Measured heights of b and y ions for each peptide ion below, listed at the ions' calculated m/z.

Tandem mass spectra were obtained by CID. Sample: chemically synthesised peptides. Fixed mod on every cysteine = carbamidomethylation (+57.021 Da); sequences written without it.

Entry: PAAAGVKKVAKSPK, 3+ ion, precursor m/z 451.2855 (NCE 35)
147.113	3	y1
169.097	12	b2
240.134	9	b3
244.166	9	y2
311.171	12	b4
315.203	4	y6^2
331.198	8	y3
362.229	17	b8^2
368.193	7	b5
379.250	12	y7^2
411.763	9	b9^2
443.298	27	y8^2
459.293	4	y4
467.261	12	b6
492.832	8	y9^2
511.329	21	b11^2
521.343	23	y10^2
530.330	21	y5
554.846	13	b12^2
556.861	24	y11^2
592.380	73	y12^2
595.356	9	b7
603.372	15	b13^2
627.898	100	y13^2
629.398	23	y6
723.451	3	b8
757.493	8	y7

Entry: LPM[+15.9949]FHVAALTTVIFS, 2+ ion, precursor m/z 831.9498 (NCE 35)
253.118	3	y2
358.180	2	b3
366.202	6	y3
406.710	2	b7^2
442.228	4	b8^2
465.271	3	y4
498.770	3	b9^2
505.248	1	b4
549.294	3	b10^2
566.318	4	y5
579.830	10	y11^2
599.818	52	b11^2
642.307	14	b5
649.352	90	b12^2
653.364	6	y12^2
667.366	8	y6
705.894	75	b13^2
726.881	95	y13^2
741.375	20	b6
775.408	97	y14^2
779.429	100	b14^2
780.450	14	y7
812.412	14	b7
851.487	3	y8
883.449	12	b8
922.524	6	y9
996.534	19	b9
1021.593	3	y10
1097.581	10	b10
1158.652	2	y11
1198.629	5	b11
1297.697	31	b12
1410.781	13	b13

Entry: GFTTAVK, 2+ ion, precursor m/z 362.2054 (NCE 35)
147.113	5	y1
205.097	34	b2
246.181	2	y2
260.160	1	y5^2
306.145	6	b3
317.218	3	y3
333.695	2	y6^2
418.266	12	y4
478.230	2	b5
519.314	100	y5
577.298	7	b6

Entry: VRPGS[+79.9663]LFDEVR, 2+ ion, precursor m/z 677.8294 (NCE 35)
256.177	56	b2
274.187	81	y2
289.128	7	b5^2
333.166	5	y5^2
345.670	6	b6^2
353.230	3	b3
389.708	8	y6^2
403.230	67	y3
410.251	15	b4
419.205	6	b7^2
473.208	6	y7^2
476.718	7	b8^2
501.718	13	y8^2
518.257	12	y4
541.239	23	b9^2
550.245	19	y9^2
577.249	22	b5
590.774	31	b10^2
665.325	35	y5
690.333	3	b6
778.409	31	y6
837.402	13	b7
945.408	16	y7
952.429	45	b8
1002.429	27	y8
1081.471	38	b9
1099.482	100	y9
1180.540	10	b10

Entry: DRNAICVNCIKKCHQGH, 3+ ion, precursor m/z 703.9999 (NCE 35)
213.098	7	y2
341.157	5	y3
383.674	2	y6^2
386.178	4	b3
415.203	2	b7^2
447.722	4	y7^2
457.215	4	b4
472.224	4	b8^2
478.216	9	y4
504.264	4	y8^2
552.240	14	b9^2
570.299	21	b5
584.279	9	y9^2
608.782	5	b10^2
638.246	29	y5
641.301	23	y10^2
672.829	100	b11^2
690.835	7	y11^2
730.330	11	b6
736.877	7	b12^2
766.341	23	y6
770.850	14	y12^2
816.892	4	b13^2
827.392	5	y13^2
829.398	20	b7
862.911	5	y14^2
885.421	50	b14^2
894.436	27	y7
919.932	16	y15^2
943.441	12	b8
949.451	46	b15^2
977.961	43	b16^2
1007.520	7	y8
1103.472	11	b9
1167.551	4	y9
1216.556	12	b10
1281.594	2	y10
1344.651	4	b11

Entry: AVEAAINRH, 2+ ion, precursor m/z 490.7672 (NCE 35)
156.077	29	y1
171.113	26	b2
270.156	4	y4^2
300.155	22	b3
305.675	6	y5^2
312.178	10	y2
341.193	22	y6^2
371.193	19	b4
405.714	100	y7^2
413.233	9	b8^2
426.221	67	y3
442.230	32	b5
455.249	27	y8^2
539.305	79	y4
555.314	13	b6
610.342	80	y5
669.357	2	b7
681.379	61	y6
810.422	52	y7
825.458	52	b8

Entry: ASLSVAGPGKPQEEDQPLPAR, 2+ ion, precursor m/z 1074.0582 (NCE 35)
343.209	3	y3
553.346	7	y5
681.404	36	y6
704.365	2	y12^2
781.402	11	y14^2
796.431	6	y7
797.889	2	b16^2
809.913	16	y15^2
845.431	13	y16^2
868.489	4	b10
894.966	7	y17^2
925.474	7	y8
938.482	11	y18^2
995.024	3	y19^2
1038.540	2	y20^2
1054.516	3	y9
1182.575	2	y10
1222.643	2	b13
1279.628	100	y11
1351.685	2	b14
1407.723	5	y12
1464.744	4	y13
1466.712	37	b15
1561.797	19	y14
1594.771	4	b16
1618.818	17	y15
1689.855	11	y16
1804.908	4	b18

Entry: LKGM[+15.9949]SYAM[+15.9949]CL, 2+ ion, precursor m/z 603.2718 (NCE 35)
242.186	14	b2
292.133	78	y2
299.208	1	b3
439.168	44	y3
446.243	26	b4
457.709	8	b8^2
510.205	49	y4
533.275	17	b5
537.724	57	b9^2
546.730	33	y9^2
673.268	17	y5
696.339	53	b6
760.300	25	y6
767.376	46	b7
907.336	1	y7
914.411	100	b8
964.357	51	y8
1074.442	4	b9
1092.452	6	y9

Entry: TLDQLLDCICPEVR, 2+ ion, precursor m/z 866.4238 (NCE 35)
274.187	10	y2
330.166	4	b3
403.230	3	y3
458.225	5	b4
500.283	100	y4
571.309	12	b5
581.273	2	y9^2
637.815	4	y10^2
660.313	94	y5
684.393	16	b6
701.844	8	y11^2
759.358	18	y12^2
773.397	18	y6
799.420	17	b7
815.900	3	y13^2
933.428	36	y7
959.450	11	b8
1048.455	61	y8
1072.534	38	b9
1161.539	44	y9
1232.565	61	b10
1274.623	10	y10
1402.682	1	y11
1458.660	3	b12
1517.709	2	y12
1557.729	12	b13